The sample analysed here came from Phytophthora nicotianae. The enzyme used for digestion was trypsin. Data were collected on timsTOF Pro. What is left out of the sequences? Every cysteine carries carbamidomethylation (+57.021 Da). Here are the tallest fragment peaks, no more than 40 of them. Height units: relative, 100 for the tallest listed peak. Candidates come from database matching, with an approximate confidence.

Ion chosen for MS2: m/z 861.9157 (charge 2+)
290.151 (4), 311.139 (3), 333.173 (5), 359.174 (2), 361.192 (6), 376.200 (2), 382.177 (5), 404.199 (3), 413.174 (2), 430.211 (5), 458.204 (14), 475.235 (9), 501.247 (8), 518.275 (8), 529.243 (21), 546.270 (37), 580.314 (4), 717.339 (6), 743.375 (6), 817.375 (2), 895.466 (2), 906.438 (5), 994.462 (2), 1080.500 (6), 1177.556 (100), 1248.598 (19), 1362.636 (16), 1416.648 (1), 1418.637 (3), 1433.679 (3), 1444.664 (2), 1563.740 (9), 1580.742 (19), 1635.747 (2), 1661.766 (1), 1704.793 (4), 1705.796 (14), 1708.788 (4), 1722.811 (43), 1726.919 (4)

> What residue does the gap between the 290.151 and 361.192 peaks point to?
A gap of 71.041 fits alanine (A), residue mass 71.037.

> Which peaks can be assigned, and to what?
580.314 (y4), 743.375 (y5), 906.438 (y6), 1080.500 (y8), 1177.556 (y9), 1248.598 (y10), 1362.636 (y11), 1433.679 (y12), 717.339 (y12^2+), 1580.742 (y13), 290.151 (b3), 361.192 (b4), 475.235 (b5), 546.270 (b6), 817.375 (b9), 1416.648 (y12-NH3), 1563.740 (y13-NH3), 458.204 (b5-NH3), 529.243 (b6-NH3), 518.275 (a6), 1722.811 (precursor)

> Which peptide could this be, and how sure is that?
AAFANAPSSYYEYIR (confidence 0.99)

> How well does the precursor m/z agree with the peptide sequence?
Theoretical m/z = 861.9097, thus error = +6.9 ppm.

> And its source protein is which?
serine C-palmitoyltransferase (AM587_10008699, A0A0W8BVZ1), residues 26 to 40 (other genes whose proteins hold it: 2).